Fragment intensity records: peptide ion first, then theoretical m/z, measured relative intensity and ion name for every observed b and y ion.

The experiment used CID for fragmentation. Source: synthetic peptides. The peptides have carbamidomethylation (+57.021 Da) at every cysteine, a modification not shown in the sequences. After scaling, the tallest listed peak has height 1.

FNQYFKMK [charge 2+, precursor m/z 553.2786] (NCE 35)
Masse 262.119, Int. 0.40 "b2"
Masse 277.162, Int. 0.01 "y4^2+"
Masse 278.153, Int. 0.35 "y2"
Masse 390.177, Int. 0.27 "b3"
Masse 406.248, Int. 0.26 "y3"
Masse 422.723, Int. 0.08 "y6^2+"
Masse 479.744, Int. 0.79 "y7^2+"
Masse 480.226, Int. 0.79 "b7^2+"
Masse 700.309, Int. 0.17 "b5"
Masse 716.380, Int. 1.00 "y5"
Masse 828.404, Int. 0.17 "b6"
Masse 844.439, Int. 1.00 "y6"
Masse 958.482, Int. 0.12 "y7"
Masse 959.444, Int. 0.36 "b7"

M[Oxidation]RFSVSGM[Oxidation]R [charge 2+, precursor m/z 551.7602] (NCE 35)
Masse 175.119, Int. 0.29 "y1"
Masse 283.142, Int. 0.03 "y5^2+"
Masse 304.144, Int. 0.33 "b2"
Masse 319.160, Int. 0.05 "b5^2+"
Masse 322.154, Int. 0.07 "y2"
Masse 326.658, Int. 0.04 "y6^2+"
Masse 379.176, Int. 0.21 "y3"
Masse 391.187, Int. 0.16 "b7^2+"
Masse 400.192, Int. 0.01 "y7^2+"
Masse 451.212, Int. 0.26 "b3"
Masse 464.704, Int. 0.14 "b8^2+"
Masse 466.208, Int. 0.45 "y4"
Masse 478.243, Int. 0.29 "y8^2+"
Masse 538.244, Int. 0.49 "b4"
Masse 565.276, Int. 0.23 "y5"
Masse 637.313, Int. 0.55 "b5"
Masse 652.308, Int. 0.52 "y6"
Masse 724.345, Int. 0.50 "b6"
Masse 781.366, Int. 0.47 "b7"
Masse 799.377, Int. 1.00 "y7"
Masse 928.402, Int. 0.70 "b8"
Masse 955.478, Int. 0.14 "y8"

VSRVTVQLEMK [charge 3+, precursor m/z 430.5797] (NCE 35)
Masse 147.113, Int. 0.10 "y1"
Masse 172.108, Int. 0.01 "b3^2+"
Masse 187.108, Int. 0.06 "b2"
Masse 204.102, Int. 0.02 "y3^2+"
Masse 221.642, Int. 0.02 "b4^2+"
Masse 272.166, Int. 0.06 "b5^2+"
Masse 278.153, Int. 0.11 "y2"
Masse 324.673, Int. 0.17 "y5^2+"
Masse 343.209, Int. 0.19 "b3"
Masse 374.207, Int. 0.12 "y6^2+"
Masse 385.730, Int. 0.22 "b7^2+"
Masse 407.196, Int. 0.18 "y3"
Masse 424.731, Int. 1.00 "y7^2+"
Masse 442.272, Int. 0.06 "b8^2+"
Masse 442.277, Int. 0.06 "b4"
Masse 474.265, Int. 0.05 "y8^2+"
Masse 506.793, Int. 0.17 "b9^2+"
Masse 520.280, Int. 0.41 "y4"
Masse 543.325, Int. 0.18 "b5"
Masse 552.316, Int. 0.13 "y9^2+"
Masse 572.313, Int. 0.10 "b10^2+"
Masse 595.832, Int. 0.32 "y10^2+"
Masse 642.393, Int. 0.17 "b6"
Masse 648.339, Int. 0.34 "y5"
Masse 747.407, Int. 0.05 "y6"
Masse 770.452, Int. 0.02 "b7"
Masse 848.455, Int. 0.01 "y7"
Masse 883.536, Int. 0.01 "b8"
Masse 1012.579, Int. 0.01 "b9"

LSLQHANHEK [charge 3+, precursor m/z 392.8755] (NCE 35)
Masse 147.113, Int. 0.01 "y1"
Masse 201.123, Int. 0.13 "b2"
Masse 207.111, Int. 0.01 "y3^2+"
Masse 264.132, Int. 0.01 "y4^2+"
Masse 276.155, Int. 0.01 "y2"
Masse 290.166, Int. 0.01 "b5^2+"
Masse 299.651, Int. 0.02 "y5^2+"
Masse 314.207, Int. 0.01 "b3"
Masse 413.214, Int. 0.01 "y3"
Masse 432.210, Int. 0.04 "y7^2+"
Masse 442.266, Int. 0.01 "b4"
Masse 451.236, Int. 0.03 "b8^2+"
Masse 488.752, Int. 0.72 "y8^2+"
Masse 515.757, Int. 0.04 "b9^2+"
Masse 527.257, Int. 0.01 "y4"
Masse 532.268, Int. 1.00 "y9^2+"
Masse 579.325, Int. 0.01 "b5"
Masse 598.294, Int. 0.01 "y5"
Masse 650.362, Int. 0.01 "b6"
Masse 735.353, Int. 0.02 "y6"